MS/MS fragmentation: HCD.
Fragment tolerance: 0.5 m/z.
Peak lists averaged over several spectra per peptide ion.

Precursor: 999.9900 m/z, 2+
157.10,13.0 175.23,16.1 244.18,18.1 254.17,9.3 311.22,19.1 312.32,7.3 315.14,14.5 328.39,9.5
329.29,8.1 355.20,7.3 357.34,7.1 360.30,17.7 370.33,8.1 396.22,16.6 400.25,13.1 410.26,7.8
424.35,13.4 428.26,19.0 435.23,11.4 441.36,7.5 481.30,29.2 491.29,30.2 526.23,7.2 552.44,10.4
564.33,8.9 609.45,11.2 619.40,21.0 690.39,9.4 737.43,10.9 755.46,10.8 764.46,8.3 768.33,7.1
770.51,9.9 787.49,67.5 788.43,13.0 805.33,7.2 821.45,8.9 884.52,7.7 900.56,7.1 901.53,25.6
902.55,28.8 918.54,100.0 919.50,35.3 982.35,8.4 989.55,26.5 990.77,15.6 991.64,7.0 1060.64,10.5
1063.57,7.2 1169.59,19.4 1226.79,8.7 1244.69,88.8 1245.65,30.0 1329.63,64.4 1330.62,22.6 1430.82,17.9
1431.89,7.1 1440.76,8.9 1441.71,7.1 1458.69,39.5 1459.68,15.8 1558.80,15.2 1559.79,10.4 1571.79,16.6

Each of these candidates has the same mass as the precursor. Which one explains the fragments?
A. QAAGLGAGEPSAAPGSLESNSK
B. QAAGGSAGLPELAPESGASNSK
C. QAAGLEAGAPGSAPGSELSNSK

The answer is A, QAAGLGAGEPSAAPGSLESNSK. Matched b and y ions per candidate: 14 for A, 5 for B and 9 for C.

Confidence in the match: confident, 99%
Matched peaks:
- 918.54: y9
- 1244.69: y13
- 919.50: y9 isotope
- 1245.65: y13 isotope
- 481.30: b6-NH3
- 989.55: y10
- 901.53: y9-NH3
- 311.22: b4-NH3
- 1430.82: y15
- 1558.80: y17
- 424.35: b5-NH3
- 435.23: y4
- 609.45: b8-NH3
- 737.43: b9-H2O
- 755.46: b9
- 1060.64: y11
- 552.44: b7-NH3
- 1559.79: y17 isotope
- 328.39: b4
- 254.17: b3-NH3
- 821.45: y8
- 564.33: y5
- 764.46: y7
- 441.36: b5
- 1063.57: b13-H2O
- 1431.89: y15 isotope